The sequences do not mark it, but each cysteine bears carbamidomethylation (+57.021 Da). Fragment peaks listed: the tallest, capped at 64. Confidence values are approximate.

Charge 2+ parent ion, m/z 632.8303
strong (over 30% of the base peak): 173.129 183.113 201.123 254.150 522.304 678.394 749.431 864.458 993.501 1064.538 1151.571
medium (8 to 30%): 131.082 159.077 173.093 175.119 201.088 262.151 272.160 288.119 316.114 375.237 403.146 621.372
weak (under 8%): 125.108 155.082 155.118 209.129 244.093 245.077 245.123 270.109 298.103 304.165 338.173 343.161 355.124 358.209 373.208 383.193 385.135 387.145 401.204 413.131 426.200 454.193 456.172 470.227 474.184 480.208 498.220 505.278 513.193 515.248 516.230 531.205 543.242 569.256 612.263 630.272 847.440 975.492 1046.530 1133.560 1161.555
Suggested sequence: LSAEDAGVFISR (99%)
Chemical formula: C55H89N15O19
Calculated monoisotopic mass: 1263.6459 Da
Error: +0.1 ppm
Share of listed intensity explained: 92%
Backbone bonds with an ion: 11 of 11
Precursor neutral mass: 1263.646 Da
Stretches of unproven order: none
Assignments: 131.082 [SA-CO internal]; 159.077 [SA internal]; 173.093 [AE-CO internal]; 173.129 [a2]; 175.119 [y1]; 183.113 [b2-H2O]; 201.088 [AE internal]; 201.123 [b2]; 244.093 [DAG internal]; 245.077 [ED internal]; 245.123 [y2-NH3]; 254.150 [b3-H2O]; 262.151 [y2]; 270.109 [SAE-H2O internal]; 272.160 [b3]; 288.119 [SAE internal]; 298.103 [AED-H2O internal]; 304.165 [GVF internal]; 316.114 [AED internal]; 343.161 [DAGV internal]; 358.209 [y3-NH3]; 373.208 [a4]; 375.237 [y3]; 383.193 [b4-H2O]; 401.204 [b4]; 403.146 [SAED internal]; 498.220 [b5-H2O]; 505.278 [y4-NH3]; 516.230 [b5]; 522.304 [y4]; 569.256 [b6-H2O]; 621.372 [y5]; 678.394 [y6]; 749.431 [y7]; 864.458 [y8]; 975.492 [y9-H2O]; 993.501 [y9]; 1046.530 [y10-H2O]; 1064.538 [y10]; 1133.560 [y11-H2O]; 1151.571 [y11]

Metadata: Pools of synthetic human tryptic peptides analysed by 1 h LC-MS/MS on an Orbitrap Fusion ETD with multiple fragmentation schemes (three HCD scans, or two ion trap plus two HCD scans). Sample conditions: run type: standard. Tandem mass spectra were obtained by HCD. The sample consists of synthetic peptides.